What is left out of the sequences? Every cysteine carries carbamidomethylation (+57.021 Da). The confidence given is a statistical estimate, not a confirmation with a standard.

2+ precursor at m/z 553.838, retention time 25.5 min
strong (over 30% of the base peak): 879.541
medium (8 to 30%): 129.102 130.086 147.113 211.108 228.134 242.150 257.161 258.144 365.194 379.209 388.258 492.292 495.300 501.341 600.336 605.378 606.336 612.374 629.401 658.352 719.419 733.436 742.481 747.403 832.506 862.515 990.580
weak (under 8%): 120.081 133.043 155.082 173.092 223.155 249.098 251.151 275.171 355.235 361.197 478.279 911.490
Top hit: VQHIQLLQK - 0.99
PTMs: none; Calculated monoisotopic mass: 1105.6608 Da; Explained intensity: 80%; Protein: Fibrinogen alpha chain (FGA, P02671); Residues: 149-157; Stretches of unproven order: V1-Q2
Annotation:
mz,ion
147.11,y(1) +K
275.17,y(2) +Q
388.26,y(3) +L
501.34,y(4) +L
629.40,y(5) +Q
742.48,y(6) +I
879.54,y(7) +H
228.13,b(2) +VQ
365.19,b(3) +H
478.28,b(4) +I
606.34,b(5) +Q
719.42,b(6) +L
832.51,b(7) +L
129.10,y(1)-H2O
130.09,y(1)-NH3
257.16,y(2)-H2O
258.14,y(2)-NH3
612.37,y(5)-NH3
862.52,y(7)-NH3
990.58,y(8)-NH3
211.11,b(2)-NH3
223.16,internal HI-CO
242.15,internal IQ
251.15,internal HI
355.24,internal IQL
379.21,internal QHI
492.29,internal HIQL

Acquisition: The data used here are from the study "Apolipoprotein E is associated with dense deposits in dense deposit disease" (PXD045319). Sample organism: Homo sapiens. Sample details: material: laser-microdissected glomeruli (FFPE kidney biopsy). Protein digestion was performed with trypsin.